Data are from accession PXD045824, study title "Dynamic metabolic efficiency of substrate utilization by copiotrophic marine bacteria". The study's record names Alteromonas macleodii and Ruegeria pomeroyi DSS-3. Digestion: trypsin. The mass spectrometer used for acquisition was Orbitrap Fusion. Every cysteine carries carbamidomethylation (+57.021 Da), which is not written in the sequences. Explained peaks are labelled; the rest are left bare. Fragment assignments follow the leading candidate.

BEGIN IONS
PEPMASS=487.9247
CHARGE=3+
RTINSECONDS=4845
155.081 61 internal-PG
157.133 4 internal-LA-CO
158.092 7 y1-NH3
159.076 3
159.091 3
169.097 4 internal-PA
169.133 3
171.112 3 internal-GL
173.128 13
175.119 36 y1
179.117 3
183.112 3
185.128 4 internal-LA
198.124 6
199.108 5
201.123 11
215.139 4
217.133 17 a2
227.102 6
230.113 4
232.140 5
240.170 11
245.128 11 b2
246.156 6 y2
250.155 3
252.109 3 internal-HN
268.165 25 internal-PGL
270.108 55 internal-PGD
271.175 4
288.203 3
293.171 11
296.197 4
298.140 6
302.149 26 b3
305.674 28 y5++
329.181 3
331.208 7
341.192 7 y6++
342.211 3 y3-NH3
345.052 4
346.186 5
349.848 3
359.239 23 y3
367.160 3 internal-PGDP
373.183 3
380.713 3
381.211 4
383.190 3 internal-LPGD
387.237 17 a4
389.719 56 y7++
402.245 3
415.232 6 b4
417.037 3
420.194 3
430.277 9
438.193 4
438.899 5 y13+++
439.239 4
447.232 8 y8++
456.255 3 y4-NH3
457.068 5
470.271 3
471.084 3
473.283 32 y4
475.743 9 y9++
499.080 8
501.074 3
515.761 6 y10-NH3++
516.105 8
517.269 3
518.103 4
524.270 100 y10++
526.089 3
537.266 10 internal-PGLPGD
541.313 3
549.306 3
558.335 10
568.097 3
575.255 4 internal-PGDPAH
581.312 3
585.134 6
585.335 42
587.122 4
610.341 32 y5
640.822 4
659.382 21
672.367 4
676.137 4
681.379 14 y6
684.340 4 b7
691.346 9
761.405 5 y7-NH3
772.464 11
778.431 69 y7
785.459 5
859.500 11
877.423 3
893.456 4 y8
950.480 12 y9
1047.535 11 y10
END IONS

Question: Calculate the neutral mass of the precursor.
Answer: Result 1460.752 Da; calc: (m/z − 1.00728) × 3.

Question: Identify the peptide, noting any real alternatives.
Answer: FPGLPGDPAHNLAR
Probability correct: 0.99
Other candidates: none found